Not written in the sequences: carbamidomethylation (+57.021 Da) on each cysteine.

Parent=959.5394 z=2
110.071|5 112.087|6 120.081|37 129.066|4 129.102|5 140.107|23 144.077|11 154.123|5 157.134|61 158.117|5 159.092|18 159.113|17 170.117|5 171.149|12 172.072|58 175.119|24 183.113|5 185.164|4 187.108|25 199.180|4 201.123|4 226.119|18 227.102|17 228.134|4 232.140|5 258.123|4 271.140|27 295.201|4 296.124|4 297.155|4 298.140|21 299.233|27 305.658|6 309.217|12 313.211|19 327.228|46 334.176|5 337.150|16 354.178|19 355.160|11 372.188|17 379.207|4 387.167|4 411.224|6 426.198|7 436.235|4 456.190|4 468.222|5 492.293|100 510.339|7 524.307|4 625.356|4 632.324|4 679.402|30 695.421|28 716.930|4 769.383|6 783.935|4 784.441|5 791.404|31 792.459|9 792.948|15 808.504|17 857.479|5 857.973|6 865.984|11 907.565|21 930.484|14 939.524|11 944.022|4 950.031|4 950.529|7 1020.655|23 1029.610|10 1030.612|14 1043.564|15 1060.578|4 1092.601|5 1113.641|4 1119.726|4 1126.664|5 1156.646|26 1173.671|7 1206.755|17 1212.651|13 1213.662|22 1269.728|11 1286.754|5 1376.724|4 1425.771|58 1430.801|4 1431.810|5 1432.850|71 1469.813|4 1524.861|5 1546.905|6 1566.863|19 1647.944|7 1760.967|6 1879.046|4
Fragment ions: 510.339 (y4), 695.421 (y6), 808.504 (y7), 907.565 (y8), 1020.655 (y9), 1119.726 (y10), 1206.755 (y11), 1432.850 (y13), 716.930 (y13++), 1546.905 (y14), 1647.944 (y15), 172.072 (b1), 271.140 (b2), 372.188 (b3), 129.102 (y1-H2O), 354.178 (b3-H2O), 355.160 (b3-NH3), 468.222 (b4-H2O), 144.077 (a1), 950.529 (precursor-H2O++), 625.356 (internal-PESVLV), 110.071 (imm(H))
Candidate: (+43.01)-QVTNPESVLVIGQHILK
Estimated probability: 90%
Other possibilities: none close
Modified residues: carbamylation on the N-terminus | Chemical formula: C85H144N24O26 | Calculated monoisotopic mass: 1917.0684 Da | Mass error: -2.1 ppm | Intensity explained: 27% | Bonds covered: 11 of 16 | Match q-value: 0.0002 | From protein: Tyrosine--tRNA ligase, mitochondrial (Yars2, Q8BYL4) | Taxon: Mus musculus | Measured neutral mass: 1917.064 Da | Order not fixed by the main ion series: P5-E6, G12-Q13, H14-K17
Probably mixed in: SVFPEAIIIRPSDIFGR, 2+, precursor 959.03. Ions: 175.119 (y1), 187.108 (b2), 232.140 (y2), 334.176 (b3), 379.207 (y3), 492.293 (y4), 791.404 (y7), 857.479 (b8), 1126.664 (b10), 1173.671 (y10), 1286.754 (y11), 1425.771 (b13)

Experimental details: The sample analysed here came from Mus musculus. Digestion: trypsin. The experiment used HCD for fragmentation.